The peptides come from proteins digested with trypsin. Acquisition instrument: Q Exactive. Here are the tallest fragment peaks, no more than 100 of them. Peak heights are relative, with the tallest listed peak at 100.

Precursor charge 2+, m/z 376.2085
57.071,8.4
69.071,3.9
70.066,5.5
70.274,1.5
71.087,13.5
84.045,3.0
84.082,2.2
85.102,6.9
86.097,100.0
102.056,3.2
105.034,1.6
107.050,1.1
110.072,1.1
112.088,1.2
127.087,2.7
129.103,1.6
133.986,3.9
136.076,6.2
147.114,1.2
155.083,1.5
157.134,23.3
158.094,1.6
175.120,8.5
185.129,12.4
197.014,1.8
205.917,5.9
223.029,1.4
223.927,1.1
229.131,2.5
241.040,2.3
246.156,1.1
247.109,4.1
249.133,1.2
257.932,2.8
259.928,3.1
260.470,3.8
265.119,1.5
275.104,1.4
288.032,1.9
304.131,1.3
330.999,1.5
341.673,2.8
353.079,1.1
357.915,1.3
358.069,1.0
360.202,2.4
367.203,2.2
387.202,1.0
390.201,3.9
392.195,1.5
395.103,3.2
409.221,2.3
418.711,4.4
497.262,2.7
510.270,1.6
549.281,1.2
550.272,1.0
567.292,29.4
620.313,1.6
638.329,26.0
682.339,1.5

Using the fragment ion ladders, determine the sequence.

The precursor ion (m/z 376.2085, charge 2+) has a neutral mass of 750.402 Da.

With water plus a proton (19.018) as the starting point, the y ladder from the C-terminus reads:
y1 175.120: +156.102 = R
y2 246.156: +71.036 = A
y3 409.221: +163.065 = Y
y4 510.270: +101.049 = T
y5 567.292: +57.022 = G
y6 638.329: +71.037 = A
Delta mass, final y ion to intact peptide (MH+): 113.08 = L/I

Match = IAGTYAR, mass (calc.) = 750.402 Da. Caveat: nothing in these steps tells L from I.

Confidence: almost certain
What each peak is:
86.097 → Imm-L/I
567.292 → y5
638.329 → y6
157.134 → a2
185.129 → b2
175.120 → y1
136.076 → Imm-Y
247.109 → TY-H2O internal
229.131 → y2-NH3
409.221 → y3
367.203 → precursor-H2O²⁺
620.313 → y6-H2O
158.094 → y1-NH3
510.270 → y4
392.195 → y3-NH3
265.119 → TY internal
112.088 → Imm-R-NH3
549.281 → y5-H2O
246.156 → y2